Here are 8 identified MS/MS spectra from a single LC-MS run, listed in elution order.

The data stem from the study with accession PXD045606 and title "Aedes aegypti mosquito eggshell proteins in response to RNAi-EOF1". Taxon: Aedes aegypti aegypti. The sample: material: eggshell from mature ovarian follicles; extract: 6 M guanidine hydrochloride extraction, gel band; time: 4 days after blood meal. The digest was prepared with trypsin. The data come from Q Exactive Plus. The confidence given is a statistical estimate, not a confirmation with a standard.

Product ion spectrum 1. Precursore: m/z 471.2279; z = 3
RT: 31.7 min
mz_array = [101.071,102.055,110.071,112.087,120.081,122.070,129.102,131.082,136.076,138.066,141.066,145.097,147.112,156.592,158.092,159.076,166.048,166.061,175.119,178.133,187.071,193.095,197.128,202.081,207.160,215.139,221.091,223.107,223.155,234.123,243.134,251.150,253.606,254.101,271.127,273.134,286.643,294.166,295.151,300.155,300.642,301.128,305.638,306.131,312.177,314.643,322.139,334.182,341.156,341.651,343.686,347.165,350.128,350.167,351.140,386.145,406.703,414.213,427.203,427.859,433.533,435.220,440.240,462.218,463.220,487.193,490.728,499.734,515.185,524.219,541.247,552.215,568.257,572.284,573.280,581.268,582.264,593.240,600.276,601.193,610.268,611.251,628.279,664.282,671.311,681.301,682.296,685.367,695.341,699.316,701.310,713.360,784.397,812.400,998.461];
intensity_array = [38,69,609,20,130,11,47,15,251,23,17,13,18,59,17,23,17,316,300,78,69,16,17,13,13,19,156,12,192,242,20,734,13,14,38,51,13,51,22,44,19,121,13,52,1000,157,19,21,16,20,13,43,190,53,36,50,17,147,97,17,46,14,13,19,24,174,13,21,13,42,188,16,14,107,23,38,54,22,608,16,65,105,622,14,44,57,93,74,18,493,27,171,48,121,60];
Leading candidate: LHYGEIASNDHR, 99%
Molecular formula: C60H90N20O20
Precursor neutral mass: 1410.662 Da
Peak labels: 102.055 = imm. E, 110.071 = imm. H, 112.087 = imm. R-NH3, 131.082 = internal AS-CO, 136.076 = imm. Y, 141.066 = internal AS-H2O, 156.592 = y2²⁺, 158.092 = y1-NH3, 159.076 = internal AS, 175.119 = y1, 187.071 = internal GE, 193.095 = internal YG-CO, 202.081 = internal SN, 215.139 = internal EI-CO, 221.091 = internal YG, 223.155 = a2, 243.134 = internal EI, 251.150 = b2, 271.127 = y4²⁺, 273.134 = internal HY-CO, 294.166 = y2-H2O, 295.151 = y2-NH3, 300.155 = internal GEI, 300.642 = b5²⁺, 301.128 = internal HY, 305.638 = y5-H2O²⁺, 306.131 = y5-NH3²⁺, 312.177 = y2, 314.643 = y5²⁺, 341.156 = y6-H2O²⁺, 341.651 = y6-NH3²⁺, 406.703 = y7²⁺, 414.213 = b3, 427.203 = y3, 433.533 = y11³⁺, 462.218 = y8-H2O²⁺, 463.220 = internal YGEI, 487.193 = internal HYGE, 490.728 = y9-H2O²⁺, 499.734 = y9²⁺, 524.219 = y4-NH3, 541.247 = y4, 572.284 = a5, 581.268 = y10²⁺, 582.264 = b5-H2O, 600.276 = b5, 610.268 = y5-H2O, 611.251 = y5-NH3, 628.279 = y5, 681.301 = y6-H2O, 682.296 = y6-NH3, 685.367 = a6, 699.316 = y6, 713.360 = b6, 784.397 = b7, 812.400 = y7, 998.461 = y9

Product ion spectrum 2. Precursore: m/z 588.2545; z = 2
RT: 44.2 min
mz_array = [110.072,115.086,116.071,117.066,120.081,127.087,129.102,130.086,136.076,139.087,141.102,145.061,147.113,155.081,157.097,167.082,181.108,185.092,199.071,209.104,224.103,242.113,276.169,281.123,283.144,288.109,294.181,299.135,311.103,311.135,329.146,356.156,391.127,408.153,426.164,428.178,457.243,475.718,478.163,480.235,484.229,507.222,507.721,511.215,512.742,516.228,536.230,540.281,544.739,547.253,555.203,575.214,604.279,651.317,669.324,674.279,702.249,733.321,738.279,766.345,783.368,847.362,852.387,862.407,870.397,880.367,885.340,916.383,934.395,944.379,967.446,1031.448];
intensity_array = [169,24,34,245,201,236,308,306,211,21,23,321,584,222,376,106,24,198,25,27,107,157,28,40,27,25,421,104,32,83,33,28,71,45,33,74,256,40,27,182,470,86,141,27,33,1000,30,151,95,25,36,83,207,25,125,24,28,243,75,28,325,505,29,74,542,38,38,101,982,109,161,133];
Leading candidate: SGPSNEM[+15.9949]YFK, 99%
Molecular formula: C51H74N12O18S
Precursor neutral mass: 1174.494 Da
Peak labels: 117.066 = a2, 120.081 = imm. F, 127.087 = internal GP-CO, 129.102 = y1-H2O, 130.086 = y1-NH3, 136.076 = imm. Y, 145.061 = b2, 147.113 = y1, 155.081 = internal GP, 157.097 = internal PS-CO, 167.082 = internal PS-H2O, 185.092 = internal PS, 224.103 = b3-H2O, 242.113 = b3, 276.169 = y2-H2O, 281.123 = internal PSN-H2O, 294.181 = y2, 299.135 = internal PSN, 311.103 = internal M[+15.9949]Y, 311.135 = b4-H2O, 329.146 = b4, 356.156 = internal GPSN, 391.127 = internal NEM[+15.9949], 426.164 = b5-NH3, 428.178 = internal PSNE, 457.243 = y3, 478.163 = internal SNEM[+15.9949], 484.229 = y8-CH4SO²⁺, 507.222 = y8-H2O²⁺, 512.742 = y9-CH4SO²⁺, 516.228 = y8²⁺, 536.230 = y9-NH3²⁺, 540.281 = y4-CH4SO, 544.739 = y9²⁺, 555.203 = b6-NH3, 575.214 = internal PSNEM[+15.9949], 604.279 = y4, 669.324 = y5-CH4SO, 733.321 = y5, 738.279 = internal PSNEM[+15.9949]Y, 783.368 = y6-CH4SO, 847.362 = y6, 870.397 = y7-CH4SO, 916.383 = y7-H2O, 934.395 = y7, 967.446 = y8-CH4SO, 1031.448 = y8

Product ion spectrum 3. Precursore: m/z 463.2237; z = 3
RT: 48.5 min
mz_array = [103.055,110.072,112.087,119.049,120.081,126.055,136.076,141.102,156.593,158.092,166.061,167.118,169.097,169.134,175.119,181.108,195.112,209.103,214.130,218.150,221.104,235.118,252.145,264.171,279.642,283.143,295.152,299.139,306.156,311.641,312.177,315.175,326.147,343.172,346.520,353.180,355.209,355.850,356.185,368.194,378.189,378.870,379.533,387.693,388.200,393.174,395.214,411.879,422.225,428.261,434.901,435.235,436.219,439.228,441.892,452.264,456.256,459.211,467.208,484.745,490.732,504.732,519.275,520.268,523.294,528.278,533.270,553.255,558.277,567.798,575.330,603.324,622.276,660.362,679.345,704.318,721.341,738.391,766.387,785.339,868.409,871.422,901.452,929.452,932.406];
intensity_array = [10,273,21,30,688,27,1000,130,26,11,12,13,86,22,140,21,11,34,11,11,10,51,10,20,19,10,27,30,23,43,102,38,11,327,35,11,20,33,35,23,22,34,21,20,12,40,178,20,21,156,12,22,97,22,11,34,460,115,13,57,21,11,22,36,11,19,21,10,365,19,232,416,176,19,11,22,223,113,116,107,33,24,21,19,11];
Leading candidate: RGELFYYM[+15.9949]HR, 99%
Molecular formula: C63H90N18O16S
Precursor neutral mass: 1386.649 Da
Peak labels: 110.072 = imm. H, 112.087 = imm. R-NH3, 120.081 = imm. F, 136.076 = imm. Y, 156.593 = y2²⁺, 158.092 = y1-NH3, 175.119 = y1, 214.130 = b2, 279.642 = y4-CH4SO²⁺, 295.152 = y2-NH3, 311.641 = y4²⁺, 312.177 = y2, 315.175 = a3, 326.147 = b3-NH3, 343.172 = b3, 393.174 = y5²⁺, 395.214 = y3-CH4SO, 428.261 = a4, 439.228 = b4-NH3, 441.892 = precursor-CH4SO³⁺, 456.256 = b4, 459.211 = y3, 558.277 = y4-CH4SO, 575.330 = a5, 603.324 = b5, 622.276 = y4, 721.341 = y5-CH4SO, 738.391 = a6, 766.387 = b6, 785.339 = y5, 868.409 = y6-CH4SO, 901.452 = a7, 929.452 = b7, 932.406 = y6

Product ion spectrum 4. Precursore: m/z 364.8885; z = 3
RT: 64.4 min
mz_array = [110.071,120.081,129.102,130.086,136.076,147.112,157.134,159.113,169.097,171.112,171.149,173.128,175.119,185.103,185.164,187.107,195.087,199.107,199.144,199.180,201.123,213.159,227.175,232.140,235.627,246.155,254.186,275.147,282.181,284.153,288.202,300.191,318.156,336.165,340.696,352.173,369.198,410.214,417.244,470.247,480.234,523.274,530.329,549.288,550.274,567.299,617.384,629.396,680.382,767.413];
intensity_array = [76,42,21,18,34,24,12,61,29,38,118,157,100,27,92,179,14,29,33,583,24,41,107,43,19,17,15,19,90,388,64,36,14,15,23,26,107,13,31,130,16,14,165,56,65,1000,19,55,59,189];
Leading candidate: LIVSIPTHGR, 99%
Molecular formula: C49H85N15O13
Precursor neutral mass: 1091.644 Da
Peak labels: 110.071 = imm. H, 159.113 = internal VS-CO, 169.097 = internal VS-H2O, 171.112 = internal PT-CO, 173.128 = internal SI-CO, 175.119 = y1, 185.103 = y3²⁺, 185.164 = internal IV-CO, 187.107 = internal VS, 195.087 = internal HG, 199.107 = internal PT, 199.180 = a2, 201.123 = internal SI, 213.159 = internal IV, 227.175 = b2, 232.140 = y2, 235.627 = y4²⁺, 275.147 = y5-H2O²⁺, 282.181 = internal IVS-H2O, 284.153 = y5²⁺, 300.191 = internal IVS, 318.156 = internal PTH-H2O, 336.165 = internal PTH, 340.696 = y6²⁺, 352.173 = y3-NH3, 369.198 = y3, 470.247 = y4, 549.288 = y5-H2O, 550.274 = y5-NH3, 567.299 = y5, 680.382 = y6, 767.413 = y7

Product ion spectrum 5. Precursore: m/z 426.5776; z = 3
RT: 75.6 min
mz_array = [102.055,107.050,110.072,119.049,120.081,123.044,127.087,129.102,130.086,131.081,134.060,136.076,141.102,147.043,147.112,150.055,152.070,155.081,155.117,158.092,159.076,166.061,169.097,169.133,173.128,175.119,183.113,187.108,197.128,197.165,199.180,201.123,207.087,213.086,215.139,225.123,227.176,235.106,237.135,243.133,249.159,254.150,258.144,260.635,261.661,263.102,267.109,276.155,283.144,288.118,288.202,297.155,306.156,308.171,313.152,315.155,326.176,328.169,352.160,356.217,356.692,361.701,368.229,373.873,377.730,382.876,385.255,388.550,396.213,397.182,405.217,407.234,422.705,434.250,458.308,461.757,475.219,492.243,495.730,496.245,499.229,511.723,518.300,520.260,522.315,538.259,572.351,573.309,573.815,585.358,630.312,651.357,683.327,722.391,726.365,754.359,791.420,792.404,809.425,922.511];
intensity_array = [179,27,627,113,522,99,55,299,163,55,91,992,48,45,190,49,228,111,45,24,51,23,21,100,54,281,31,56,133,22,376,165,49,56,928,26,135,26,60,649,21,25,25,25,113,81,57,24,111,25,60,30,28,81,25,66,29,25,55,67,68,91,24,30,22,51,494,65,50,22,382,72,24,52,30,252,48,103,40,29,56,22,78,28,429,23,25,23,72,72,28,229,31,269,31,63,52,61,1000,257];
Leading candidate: IELLSAEHPIR, 99%
Molecular formula: C57H96N16O17
Precursor neutral mass: 1276.711 Da
Peak labels: 102.055 = imm. E, 110.072 = imm. H, 131.081 = internal SA-CO, 158.092 = y1-NH3, 159.076 = internal SA, 173.128 = internal LS-CO, 175.119 = y1, 183.113 = internal LS-H2O, 199.180 = internal LL-CO, 201.123 = internal LS, 215.139 = a2, 225.123 = b2-H2O, 227.176 = internal LL, 243.133 = b2, 261.661 = y4²⁺, 267.109 = internal EH, 288.118 = internal SAE, 288.202 = y2, 356.217 = b3, 361.701 = y6²⁺, 368.229 = y3-NH3, 385.255 = y3, 396.213 = y7-H2O²⁺, 405.217 = y7²⁺, 461.757 = y8²⁺, 518.300 = y9²⁺, 522.315 = y4, 573.815 = y10-H2O²⁺, 651.357 = y5, 722.391 = y6, 791.420 = y7-H2O, 792.404 = y7-NH3, 809.425 = y7, 922.511 = y8

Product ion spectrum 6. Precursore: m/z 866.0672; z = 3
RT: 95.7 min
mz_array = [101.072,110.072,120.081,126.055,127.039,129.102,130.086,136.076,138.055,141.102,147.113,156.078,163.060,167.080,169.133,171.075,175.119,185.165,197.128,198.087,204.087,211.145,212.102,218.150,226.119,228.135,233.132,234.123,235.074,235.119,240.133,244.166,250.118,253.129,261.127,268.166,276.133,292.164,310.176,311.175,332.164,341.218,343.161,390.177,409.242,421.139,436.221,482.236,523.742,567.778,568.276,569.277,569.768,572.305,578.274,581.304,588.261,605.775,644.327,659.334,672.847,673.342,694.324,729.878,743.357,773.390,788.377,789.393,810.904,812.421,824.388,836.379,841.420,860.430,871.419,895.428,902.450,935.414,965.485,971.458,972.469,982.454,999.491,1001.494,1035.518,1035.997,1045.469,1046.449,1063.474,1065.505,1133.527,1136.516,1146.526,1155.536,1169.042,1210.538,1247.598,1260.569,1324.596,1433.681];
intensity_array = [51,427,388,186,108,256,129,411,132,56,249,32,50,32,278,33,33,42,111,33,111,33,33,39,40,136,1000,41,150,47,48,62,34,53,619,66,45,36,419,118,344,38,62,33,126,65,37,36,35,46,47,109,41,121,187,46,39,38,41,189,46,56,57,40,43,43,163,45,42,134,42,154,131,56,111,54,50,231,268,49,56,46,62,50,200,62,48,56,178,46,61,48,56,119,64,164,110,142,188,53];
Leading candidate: M[+15.9949]LAATTHVGSTSVNFQM[+15.9949]ESYVYK, 90%
Molecular formula: C113H174N28O38S2
Precursor neutral mass: 2595.180 Da
Peak labels: 101.072 = imm. Q, 110.072 = imm. H, 120.081 = imm. F, 129.102 = y1-H2O, 130.086 = y1-NH3, 136.076 = imm. Y, 147.113 = y1, 197.128 = b2-CH4SO, 233.132 = a2, 261.127 = b2, 268.166 = b3-CH4SO, 276.133 = internal FQ, 292.164 = y2-H2O, 310.176 = y2, 332.164 = b3, 390.177 = internal NFQ, 409.242 = y3, 572.305 = y4, 578.274 = b12-H2O²⁺, 605.775 = y9²⁺, 659.334 = y5, 788.377 = y6, 841.420 = b8, 871.419 = y7-CH4SO, 935.414 = y7, 1045.469 = y8-H2O, 1046.449 = y8-NH3, 1063.474 = y8, 1155.536 = b12-H2O, 1210.538 = y9, 1324.596 = y10

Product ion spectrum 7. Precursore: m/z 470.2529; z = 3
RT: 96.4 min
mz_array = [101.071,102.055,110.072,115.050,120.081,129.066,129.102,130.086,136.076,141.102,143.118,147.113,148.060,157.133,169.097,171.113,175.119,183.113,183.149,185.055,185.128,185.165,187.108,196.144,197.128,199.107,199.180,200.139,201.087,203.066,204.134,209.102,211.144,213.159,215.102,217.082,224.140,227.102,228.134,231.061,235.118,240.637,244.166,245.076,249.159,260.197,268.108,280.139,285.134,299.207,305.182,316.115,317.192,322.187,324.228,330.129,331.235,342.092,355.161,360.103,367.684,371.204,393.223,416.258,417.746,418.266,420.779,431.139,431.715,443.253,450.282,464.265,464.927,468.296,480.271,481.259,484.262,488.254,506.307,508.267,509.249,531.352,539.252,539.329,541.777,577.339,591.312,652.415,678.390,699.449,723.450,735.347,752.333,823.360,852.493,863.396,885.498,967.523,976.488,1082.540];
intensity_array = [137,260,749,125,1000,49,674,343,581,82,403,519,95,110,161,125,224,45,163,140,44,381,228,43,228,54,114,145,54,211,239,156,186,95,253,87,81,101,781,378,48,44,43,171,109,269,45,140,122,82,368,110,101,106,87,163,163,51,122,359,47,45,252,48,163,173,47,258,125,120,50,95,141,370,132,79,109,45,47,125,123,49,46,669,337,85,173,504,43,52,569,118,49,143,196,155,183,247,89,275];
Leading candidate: GGLVDDEALAHALK, 99%
Molecular formula: C61H101N17O21
Precursor neutral mass: 1407.737 Da
Peak labels: 102.055 = imm. E, 110.072 = imm. H, 115.050 = b2, 129.102 = y1-H2O, 130.086 = y1-NH3, 147.113 = y1, 200.139 = a3, 228.134 = b3, 260.197 = y2, 280.139 = internal AHA, 316.115 = internal DEA, 322.187 = internal LAH, 330.129 = internal VDD, 331.235 = y3, 342.092 = internal DDE-H2O, 360.103 = internal DDE, 393.223 = internal ALAH, 417.746 = y8-H2O²⁺, 431.139 = internal DDEA, 450.282 = y4-H2O, 468.296 = y4, 484.262 = y9²⁺, 539.252 = b6-H2O, 539.329 = y5, 541.777 = y10²⁺, 591.312 = y11²⁺, 652.415 = y6, 723.450 = y7, 852.493 = y8, 967.523 = y9, 1082.540 = y10

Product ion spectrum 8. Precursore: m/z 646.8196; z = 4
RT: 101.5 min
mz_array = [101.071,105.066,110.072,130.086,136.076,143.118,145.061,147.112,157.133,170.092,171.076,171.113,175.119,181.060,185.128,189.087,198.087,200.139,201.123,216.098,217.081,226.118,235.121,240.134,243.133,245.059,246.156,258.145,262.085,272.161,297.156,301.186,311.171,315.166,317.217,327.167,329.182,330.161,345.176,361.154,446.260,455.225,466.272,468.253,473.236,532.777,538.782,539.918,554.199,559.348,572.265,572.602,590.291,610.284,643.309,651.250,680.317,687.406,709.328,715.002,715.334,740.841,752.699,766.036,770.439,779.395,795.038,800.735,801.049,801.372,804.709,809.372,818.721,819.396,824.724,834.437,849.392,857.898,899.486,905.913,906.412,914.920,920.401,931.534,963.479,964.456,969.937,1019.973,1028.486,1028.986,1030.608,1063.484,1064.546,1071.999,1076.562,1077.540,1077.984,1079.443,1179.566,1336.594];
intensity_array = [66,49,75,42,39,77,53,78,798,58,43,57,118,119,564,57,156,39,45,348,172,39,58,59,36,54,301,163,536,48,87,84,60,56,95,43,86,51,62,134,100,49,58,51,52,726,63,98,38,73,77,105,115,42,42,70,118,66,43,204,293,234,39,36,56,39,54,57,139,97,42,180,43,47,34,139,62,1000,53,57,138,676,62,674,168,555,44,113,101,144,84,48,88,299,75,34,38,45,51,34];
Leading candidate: LASGLSQVNPHWDDERLYQEAR, 99%
Molecular formula: C112H170N34O37
Precursor neutral mass: 2583.249 Da
Peak labels: 101.071 = imm. Q, 110.072 = imm. H, 136.076 = imm. Y, 143.118 = internal GL-CO, 145.061 = internal SG, 157.133 = a2, 171.113 = internal GL, 175.119 = y1, 185.128 = b2, 198.087 = internal SQ-H2O, 201.123 = internal LS, 216.098 = internal SQ, 235.121 = internal PH, 240.134 = internal SGL-H2O, 246.156 = y2, 258.145 = internal SGL, 272.161 = b3, 297.156 = internal SQV-H2O, 301.186 = a4, 311.171 = b4-H2O, 315.166 = internal SQV, 329.182 = b4, 345.176 = internal SGLS, 468.253 = y7²⁺, 532.777 = y8²⁺, 539.918 = y12³⁺, 554.199 = internal HWDD, 572.265 = y13³⁺, 572.602 = y13³⁺ iso1, 590.291 = y9²⁺, 610.284 = y14³⁺, 643.309 = y15³⁺, 651.250 = internal PHWDD, 715.002 = y17³⁺, 715.334 = y17³⁺ iso1, 740.841 = y11²⁺, 752.699 = y18³⁺, 809.372 = y12²⁺, 849.392 = y13-NH3²⁺, 857.898 = y13²⁺, 905.913 = y14-H2O²⁺, 906.412 = y14-NH3²⁺, 914.920 = y14²⁺, 964.456 = y15²⁺, 1019.973 = y16-NH3²⁺, 1028.486 = y16²⁺, 1028.986 = y16²⁺ iso1, 1063.484 = y17-NH3²⁺, 1064.546 = y8, 1071.999 = y17²⁺, 1179.566 = y9